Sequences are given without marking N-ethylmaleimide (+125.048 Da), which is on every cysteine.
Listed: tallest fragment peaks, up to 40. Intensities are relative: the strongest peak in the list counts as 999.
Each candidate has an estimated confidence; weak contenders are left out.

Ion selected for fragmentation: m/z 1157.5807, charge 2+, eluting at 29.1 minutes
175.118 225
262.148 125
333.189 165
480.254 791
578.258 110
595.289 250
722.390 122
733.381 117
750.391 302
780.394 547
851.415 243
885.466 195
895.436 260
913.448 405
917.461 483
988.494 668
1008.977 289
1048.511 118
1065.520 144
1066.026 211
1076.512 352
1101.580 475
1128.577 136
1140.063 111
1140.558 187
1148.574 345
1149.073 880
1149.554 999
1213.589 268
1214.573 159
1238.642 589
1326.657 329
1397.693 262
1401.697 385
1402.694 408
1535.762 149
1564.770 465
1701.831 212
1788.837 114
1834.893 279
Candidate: ALLNNSHYYHLAHGKDFASR
Posterior probability: 0.99
Runners-up: none
Chemical formula: C104H152N32O29; Calculated monoisotopic mass: 2313.1403 Da; Precursor mass error: +2.8 ppm; Matched intensity: 83%; Source protein: Dihydrolipoyl dehydrogenase, mitochondrial (Dld, Q6P6R2)
Labelled peaks: prec-NH3++ at 1149.073 | y4 at 480.254 | y9 at 988.494 | y11 at 1238.642 | y7 at 780.394 | y8 at 917.461 | y10 at 1101.580 | y13 at 1564.770 | y12 iso1 at 1402.694 | b8 at 913.448 | y12 at 1401.697 | b9 at 1076.512 | prec-H2O++ at 1148.574 | b11 at 1326.657 | b7 at 750.391 | y17++ at 1008.977 | b16 at 1834.893 | b10 at 1213.589 | b12 at 1397.693 | b8-H2O at 895.436 | y5 at 595.289 | y14++ at 851.415 | y1 at 175.118 | y14 at 1701.831 | y18++ iso1 at 1066.026 | y3 at 333.189 | y18++ at 1065.520 | y2 at 262.148 | a7 at 722.390 | y15 at 1788.837 | y5-NH3 at 578.258

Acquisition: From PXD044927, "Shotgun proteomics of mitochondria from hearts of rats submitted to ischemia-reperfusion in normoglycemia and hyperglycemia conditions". Source organism: Rattus norvegicus. The sample: material: cardiac mitochondria; treatment: ex vivo ischemia-reperfusion; medium: hyperglycemic Krebs-Henseleit buffer. Cleavage enzyme: trypsin. Instrument: Q Exactive HF.